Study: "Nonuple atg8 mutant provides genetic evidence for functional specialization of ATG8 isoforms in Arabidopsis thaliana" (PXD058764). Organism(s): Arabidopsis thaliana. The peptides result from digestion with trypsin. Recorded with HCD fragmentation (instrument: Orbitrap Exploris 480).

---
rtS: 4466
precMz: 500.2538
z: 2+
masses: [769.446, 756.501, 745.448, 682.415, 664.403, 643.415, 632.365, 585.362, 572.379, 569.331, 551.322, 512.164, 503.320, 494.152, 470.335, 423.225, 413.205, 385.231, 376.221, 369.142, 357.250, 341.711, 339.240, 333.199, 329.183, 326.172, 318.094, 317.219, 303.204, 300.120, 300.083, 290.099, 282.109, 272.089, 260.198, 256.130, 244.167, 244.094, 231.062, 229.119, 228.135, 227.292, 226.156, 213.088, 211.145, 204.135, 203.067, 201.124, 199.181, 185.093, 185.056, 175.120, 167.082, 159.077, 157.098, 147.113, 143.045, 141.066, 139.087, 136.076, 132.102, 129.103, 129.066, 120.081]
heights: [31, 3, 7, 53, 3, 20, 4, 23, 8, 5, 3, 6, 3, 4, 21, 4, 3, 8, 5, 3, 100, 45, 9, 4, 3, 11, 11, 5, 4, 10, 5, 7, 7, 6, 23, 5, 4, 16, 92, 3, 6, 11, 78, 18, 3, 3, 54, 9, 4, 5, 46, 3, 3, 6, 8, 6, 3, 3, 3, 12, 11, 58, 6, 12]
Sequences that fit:
1. DDSPDLPKL (0.99)
Modifications: none
Molecular formula: C43H70N10O17
Calculated monoisotopic mass: 998.4920 Da
Error: +1.0 ppm
Intensity explained: 70%
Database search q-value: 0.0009
Protein: Albumin (ALB, P02769)
Location: 131-139
Protein's organism: Bos taurus
Neutral mass: 998.493 Da
Annotated peaks: 132.102 [y1] | 157.098 [int SP-CO] | 167.082 [int SP-H2O] | 185.093 [int SP] | 201.124 [int DL-CO] | 203.067 [a2] | 211.145 [int LP] | 213.088 [int PD] | 226.156 [int PK] | 229.119 [int DL] | 231.062 [b2] | 260.198 [y2] | 282.109 [int DSP-H2O] | 290.099 [a3] | 300.083 [b3-H2O] | 300.120 [int DSP] | 318.094 [b3] | 326.172 [int PDL] | 333.199 [y6-NH3²⁺] | 339.240 [y3-H2O] | 341.711 [y6²⁺] | 357.250 [y3] | 376.221 [y7-H2O²⁺] | 385.231 [y7²⁺] | 413.205 [int SPDL] | 423.225 [int PDLP] | 470.335 [y4] | 512.164 [b5-H2O] | 551.322 [int PDLPK] | 585.362 [y5] | 664.403 [y6-H2O] | 682.415 [y6] | 769.446 [y7]